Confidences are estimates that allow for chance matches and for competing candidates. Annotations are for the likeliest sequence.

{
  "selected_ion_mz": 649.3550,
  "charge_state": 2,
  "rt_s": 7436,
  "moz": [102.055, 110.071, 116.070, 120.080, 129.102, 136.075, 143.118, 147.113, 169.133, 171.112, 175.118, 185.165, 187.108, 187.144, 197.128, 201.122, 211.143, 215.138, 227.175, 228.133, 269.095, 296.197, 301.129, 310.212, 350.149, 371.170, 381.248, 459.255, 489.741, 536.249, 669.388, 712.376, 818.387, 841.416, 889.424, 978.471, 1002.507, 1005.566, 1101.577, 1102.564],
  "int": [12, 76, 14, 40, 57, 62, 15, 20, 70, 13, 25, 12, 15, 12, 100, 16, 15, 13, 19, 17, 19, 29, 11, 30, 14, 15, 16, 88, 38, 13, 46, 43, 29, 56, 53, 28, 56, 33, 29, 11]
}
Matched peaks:
b2	197.128
y4	459.255
a2	169.133
y1-18	129.102
y9	1002.507
y8	889.424
y6	669.388
int PVI	310.212
y10	1101.577
y7	818.387
b3	296.197
y1	147.113
int PVIA	381.248
int PL	211.143
Match: VPVIAC[Methylthio]PLPSQK
Posterior probability: 99%
Mods: methylthio (MMTS) blocking on C6
Monoisotopic mass: 1296.6934 Da
Mass error: +1.6 ppm
Bond coverage: 7 of 11
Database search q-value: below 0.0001
Species: Saccharomyces cerevisiae

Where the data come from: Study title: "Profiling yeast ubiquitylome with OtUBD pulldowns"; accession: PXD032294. Species of origin: Saccharomyces cerevisiae. Sample conditions: material: whole cell lysate, affinity pulldown eluate; medium: YPD; time: mid-exponential phase. Digestion of the proteins employed trypsin. Data were collected on Q Exactive.